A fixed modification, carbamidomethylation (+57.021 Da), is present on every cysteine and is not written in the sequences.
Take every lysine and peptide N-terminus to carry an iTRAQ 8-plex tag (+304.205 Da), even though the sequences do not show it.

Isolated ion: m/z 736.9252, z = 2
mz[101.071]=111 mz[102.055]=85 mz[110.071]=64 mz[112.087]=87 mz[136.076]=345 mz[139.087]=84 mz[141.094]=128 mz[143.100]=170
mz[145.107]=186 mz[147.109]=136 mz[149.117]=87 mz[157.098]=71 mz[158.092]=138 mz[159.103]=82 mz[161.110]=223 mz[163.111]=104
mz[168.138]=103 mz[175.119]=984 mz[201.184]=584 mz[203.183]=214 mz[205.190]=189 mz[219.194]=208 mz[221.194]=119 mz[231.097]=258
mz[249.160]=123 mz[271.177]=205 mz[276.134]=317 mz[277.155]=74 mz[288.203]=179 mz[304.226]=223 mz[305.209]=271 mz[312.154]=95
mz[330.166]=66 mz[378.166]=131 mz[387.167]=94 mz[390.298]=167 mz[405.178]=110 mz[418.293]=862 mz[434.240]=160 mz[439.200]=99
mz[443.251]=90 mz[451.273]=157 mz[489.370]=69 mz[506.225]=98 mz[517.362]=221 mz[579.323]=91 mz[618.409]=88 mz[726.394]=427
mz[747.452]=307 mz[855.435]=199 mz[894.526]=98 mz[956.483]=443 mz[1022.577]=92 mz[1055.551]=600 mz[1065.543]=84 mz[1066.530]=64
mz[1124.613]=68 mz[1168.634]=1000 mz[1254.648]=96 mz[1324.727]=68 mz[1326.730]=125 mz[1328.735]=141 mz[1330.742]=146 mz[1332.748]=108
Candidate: LVTEFQYLR (secure)
Mods: only the fixed ones
Chemical formula: C62[13C]7H109N16[15N]O18
Theoretical neutral mass: 1471.8342 Da
Share of listed intensity explained: 67%
Bond coverage: 8 of 8
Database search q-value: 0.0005
Taxon: Phaeodactylum tricornutum
Measured neutral mass: 1471.836 Da
Stretches of unproven order: none
Peak assignments:
- 1168.634: b(7)-NH3
- 175.119: y(1)
- 418.293: b(1)
- 1055.551: y(8)
- 956.483: y(7)
- 726.394: y(5)
- 136.076: immonium Y
- 276.134: int FQ
- 747.452: b(4)
- 231.097: int TE
- 517.362: b(2)
- 271.177: y(2)-NH3
- 855.435: y(6)
- 288.203: y(2)
- 390.298: a(1)
- 434.240: y(3)-NH3
- 451.273: y(3)
- 158.092: y(1)-NH3
- 378.166: int TEF
- 249.160: int YL-CO
- 101.071: immonium Q
- 405.178: int EFQ
- 439.200: int FQY
- 506.225: int TEFQ
- 894.526: b(5)
- 312.154: int VTE-H2O
- 387.167: int EFQ-H2O
- 1022.577: b(6)
- 579.323: y(4)
- 618.409: b(3)
- 112.087: immonium R-NH3
- 102.055: immonium E
- 277.155: int YL
- 489.370: a(2)
- 330.166: int VTE

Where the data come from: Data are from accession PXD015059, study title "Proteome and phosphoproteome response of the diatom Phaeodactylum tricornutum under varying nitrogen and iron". The sample was taken from Phaeodactylum tricornutum. Sample details: material: cells. Enzyme used for proteolysis: trypsin. MS instrument: LTQ Orbitrap Velos.